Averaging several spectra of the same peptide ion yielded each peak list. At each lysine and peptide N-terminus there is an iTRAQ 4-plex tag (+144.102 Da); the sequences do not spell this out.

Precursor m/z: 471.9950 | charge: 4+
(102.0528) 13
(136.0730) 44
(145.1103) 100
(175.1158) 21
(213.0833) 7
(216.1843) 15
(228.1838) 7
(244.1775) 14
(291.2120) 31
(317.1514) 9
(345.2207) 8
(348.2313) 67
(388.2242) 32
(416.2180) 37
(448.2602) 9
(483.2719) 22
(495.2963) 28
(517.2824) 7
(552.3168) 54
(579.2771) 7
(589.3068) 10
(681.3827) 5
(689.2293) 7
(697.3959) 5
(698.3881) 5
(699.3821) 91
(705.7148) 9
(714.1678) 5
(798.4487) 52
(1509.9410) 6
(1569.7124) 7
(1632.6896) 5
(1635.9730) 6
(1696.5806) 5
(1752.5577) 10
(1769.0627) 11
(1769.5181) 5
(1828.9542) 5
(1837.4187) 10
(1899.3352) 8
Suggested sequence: DGVYEPDFEKLER
Est. probability: 99%
Bonds covered: 7 of 12; Residues the ladder does not order: D1-G2, P6-D7, F8-E9, K10-E12
Peak annotations: 175.1158 [y1] | 345.2207 [y4++] | 483.2719 [y6++] | 589.3068 [y8++] | 317.1514 [b2] | 416.2180 [b3] | 579.2771 [b4] | 388.2242 [a3] | 102.0528 [imm. E] | 136.0730 [imm. Y]

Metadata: This sample is of Arabidopsis thaliana origin. Precursor fragmentation: HCD.